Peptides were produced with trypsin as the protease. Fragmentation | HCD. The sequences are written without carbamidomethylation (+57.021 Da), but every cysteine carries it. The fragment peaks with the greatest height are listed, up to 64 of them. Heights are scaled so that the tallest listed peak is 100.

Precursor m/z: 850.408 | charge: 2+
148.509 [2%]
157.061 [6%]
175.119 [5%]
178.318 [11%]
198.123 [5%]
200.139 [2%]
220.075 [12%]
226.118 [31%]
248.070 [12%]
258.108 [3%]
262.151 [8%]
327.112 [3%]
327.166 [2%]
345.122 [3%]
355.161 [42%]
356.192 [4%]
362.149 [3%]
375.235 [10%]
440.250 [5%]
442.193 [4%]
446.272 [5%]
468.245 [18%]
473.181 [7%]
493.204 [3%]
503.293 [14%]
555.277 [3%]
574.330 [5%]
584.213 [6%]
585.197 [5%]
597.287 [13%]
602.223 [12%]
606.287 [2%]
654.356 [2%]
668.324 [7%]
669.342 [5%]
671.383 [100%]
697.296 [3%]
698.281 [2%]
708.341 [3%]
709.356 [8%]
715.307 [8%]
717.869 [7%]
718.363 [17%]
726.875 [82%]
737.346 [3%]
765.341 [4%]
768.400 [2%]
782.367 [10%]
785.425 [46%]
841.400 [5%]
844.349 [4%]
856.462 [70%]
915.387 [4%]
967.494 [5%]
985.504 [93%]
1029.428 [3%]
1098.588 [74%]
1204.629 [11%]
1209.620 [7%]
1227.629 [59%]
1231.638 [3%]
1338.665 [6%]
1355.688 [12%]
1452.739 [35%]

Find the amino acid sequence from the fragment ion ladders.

Since the precursor at m/z 850.408 has charge 2+, its neutral mass is 1698.801 Da.

y series, C-terminal residue first, counted from water plus a proton (19.018):
y1 175.119: +156.101 = R
y2 262.151: +87.032 = S
y3 375.235: +113.084 = L/I
y4 446.272: +71.037 = A
y5 503.293: +57.021 = G
y6 574.330: +71.037 = A
y7 671.383: +97.053 = P
y8 785.425: +114.042 = N
y9 856.462: +71.037 = A
y10 985.504: +129.042 = E
y11 1098.588: +113.084 = L/I
y12 1227.629: +129.041 = E
y13 1355.688: +128.059 = Q
y14 1452.739: +97.051 = P
Delta mass, final y ion to intact peptide (MH+): 247.07 = a mass that would fit C(+57.02) + S

The b ladder begins at 1.007 (a proton) and is read from the N-terminus:
b2 248.070: +247.063 = a mass that would fit C(+57.02) + S
b3 345.122: +97.052 = P
b4 473.181: +128.059 = Q
b5 602.223: +129.042 = E
b6 715.307: +113.084 = L/I
b7 844.349: +129.042 = E
b8 915.387: +71.038 = A
b9 1029.428: +114.041 = N

These steps get as far as [247.063 Da]PQELEANPAGALSR, leaving the gaps open. Read L as L or I.

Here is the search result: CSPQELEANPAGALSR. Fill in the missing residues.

Gap 247.063 -> C[+57.0215]S (247.063)
The whole peptide comes to 1698.800 Da, against 1698.801 measured.

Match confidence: secure, 99%
Peak identities: y_1 at 175.119, y_2 at 262.151, y_3 at 375.235, y_4 at 446.272, y_5 at 503.293, y_6 at 574.330, y_7 at 671.383, y_8 at 785.425, y_9 at 856.462, y_10 at 985.504, y_11 at 1098.588, y_12 at 1227.629, y_13 at 1355.688, y_14 at 1452.739, y_14++ at 726.875, b_2 at 248.070, b_3 at 345.122, b_4 at 473.181, b_5 at 602.223, b_6 at 715.307, b_7 at 844.349, b_8 at 915.387, b_9 at 1029.428, y_7-NH3 at 654.356, y_8-NH3 at 768.400, y_10-H2O at 967.494, y_12-H2O at 1209.620, y_13-NH3 at 1338.665, y_13-H2O++ at 669.342, y_14-H2O++ at 717.869, y_14-NH3++ at 718.363, b_3-H2O at 327.112, b_5-H2O at 584.213, b_5-NH3 at 585.197, b_6-H2O at 697.296, b_6-NH3 at 698.281, a_2 at 220.075, precursor-H2O++ at 841.400, internal-PQ-CO at 198.123, internal-PQ at 226.118, internal-QE at 258.108, internal-PQE at 355.161, internal-SPQE at 442.193, internal-PQEL at 468.245, internal-PQELE at 597.287, internal-PQELEA at 668.324